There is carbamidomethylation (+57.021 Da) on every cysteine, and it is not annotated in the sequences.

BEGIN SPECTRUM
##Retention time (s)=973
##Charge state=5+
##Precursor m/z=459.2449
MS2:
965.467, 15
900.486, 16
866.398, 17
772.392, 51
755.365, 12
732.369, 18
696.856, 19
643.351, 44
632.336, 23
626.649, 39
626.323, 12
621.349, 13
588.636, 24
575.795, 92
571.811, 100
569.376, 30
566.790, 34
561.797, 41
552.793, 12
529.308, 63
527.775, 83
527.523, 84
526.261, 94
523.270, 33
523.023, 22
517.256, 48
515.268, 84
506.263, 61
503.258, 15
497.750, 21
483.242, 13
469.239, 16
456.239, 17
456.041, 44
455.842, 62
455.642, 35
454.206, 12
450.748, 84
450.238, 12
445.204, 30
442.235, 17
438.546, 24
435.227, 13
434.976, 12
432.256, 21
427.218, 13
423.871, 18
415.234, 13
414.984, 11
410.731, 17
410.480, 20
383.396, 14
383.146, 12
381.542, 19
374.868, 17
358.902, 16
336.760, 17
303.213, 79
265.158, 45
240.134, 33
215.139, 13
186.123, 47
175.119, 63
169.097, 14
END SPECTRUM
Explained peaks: 571.811 -> y9++, 526.261 -> b9++, 575.795 -> b10++, 450.748 -> y7++, 515.268 -> y8++, 303.213 -> y2+, 529.308 -> y4+, 175.119 -> y1+, 455.842 -> p-NH3^5, 506.263 -> y8-H2O++, 772.392 -> y6+, 517.256 -> b9-H2O++, 186.123 -> b2+, 265.158 -> y4++, 456.041 -> p-NH3^5 isotope, 643.351 -> y5+, 626.649 -> y15+++, 455.642 -> p-H2O^5, 566.790 -> b10-H2O++, 588.636 -> b15+++, 632.336 -> b11++, 432.256 -> y3+, 381.542 -> y9+++, 696.856 -> b12++, 456.239 -> p-NH3^5 2nd isotope, 442.235 -> y7-NH3++, 469.239 -> KENP internal, 900.486 -> y7+, 169.097 -> b2-NH3+, 621.349 -> y10++, 755.365 -> y6-NH3+, 626.323 -> y5-NH3+
Possible sequences: {"GKTKDRDYSVLEKENPEKR": 0.99}
Chemical formula: C97H162N30O34
Calculated monoisotopic mass: 2291.1870 Da
Mass error: +0.5 ppm
Matched intensity: 66%
Cleavages seen: 12 of 18
Source protein: E3 ubiquitin-protein ligase RBBP6 (RBBP6, Q7Z6E9)
Position in protein: 1401-1419
Neutral mass: 2291.188 Da
Order not shown by the fragments: G1-K2, T3-K4, D5-S9

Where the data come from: This one is from Homo sapiens. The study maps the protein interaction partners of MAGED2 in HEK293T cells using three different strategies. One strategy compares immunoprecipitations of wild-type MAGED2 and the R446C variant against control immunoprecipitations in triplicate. The sample: strain: HEK293T; material: cells. Protease: trypsin. The fragmentation method was HCD.